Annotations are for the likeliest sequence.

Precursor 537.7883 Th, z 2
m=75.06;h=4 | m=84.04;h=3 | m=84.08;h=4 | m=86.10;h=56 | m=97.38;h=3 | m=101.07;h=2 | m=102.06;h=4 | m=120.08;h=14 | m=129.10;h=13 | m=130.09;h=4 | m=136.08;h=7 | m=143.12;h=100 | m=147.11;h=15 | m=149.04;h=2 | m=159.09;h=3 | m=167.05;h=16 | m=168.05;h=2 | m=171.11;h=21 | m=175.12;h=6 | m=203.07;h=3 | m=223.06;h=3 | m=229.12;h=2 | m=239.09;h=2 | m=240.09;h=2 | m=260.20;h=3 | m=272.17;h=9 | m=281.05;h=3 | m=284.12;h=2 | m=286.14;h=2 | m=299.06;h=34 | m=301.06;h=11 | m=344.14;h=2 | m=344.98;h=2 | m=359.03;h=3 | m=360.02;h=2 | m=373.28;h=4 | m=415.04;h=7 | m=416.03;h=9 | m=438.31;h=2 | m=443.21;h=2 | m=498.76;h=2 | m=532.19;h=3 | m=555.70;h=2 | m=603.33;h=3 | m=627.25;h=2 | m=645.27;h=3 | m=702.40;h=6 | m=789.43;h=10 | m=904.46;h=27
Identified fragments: 147.11 = y_1, 260.20 = y_2, 373.28 = y_3, 603.33 = y_5, 702.40 = y_6, 789.43 = y_7, 904.46 = y_8, 171.11 = b_2, 286.14 = b_3, 129.10 = y_1-18, 130.09 = y_1-17, 143.12 = a_2, 203.07 = DS internal, 229.12 = ID internal, 344.14 = DDL internal, 443.21 = VDDL internal, 84.08 = K-17 immonium, 86.10 = L/I immonium
Putative IDs:
* GIDSVDDLIK	almost certain, 99%
Matched intensity: 62%
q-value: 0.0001
Source protein: HMG2-induced ER-remodeling protein 1 (HER1, Q12276)
Position in protein: 1172-1181
Taxon: Saccharomyces cerevisiae
Observed mass: 1073.562 Da

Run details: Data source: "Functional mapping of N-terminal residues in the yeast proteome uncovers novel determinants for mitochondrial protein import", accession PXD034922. The sample was obtained from Saccharomyces cerevisiae. IgG affinity purification of protein A-tagged NAT subunits with ribosomes; overnight trypsin digestion; nanoLC C18 50 cm column, 98 min gradient; Q Exactive Plus, positive mode, Top20 data-dependent HCD. Conditions of this sample: strain: BY4741; material: cells; genotype: NAT3-protein A tagged; treatment: bait Nat3p (NatB); extract: IgG affinity purification of translating ribosomes (sel-TRAP). The proteins underwent trypsin digestion. These are HCD spectra.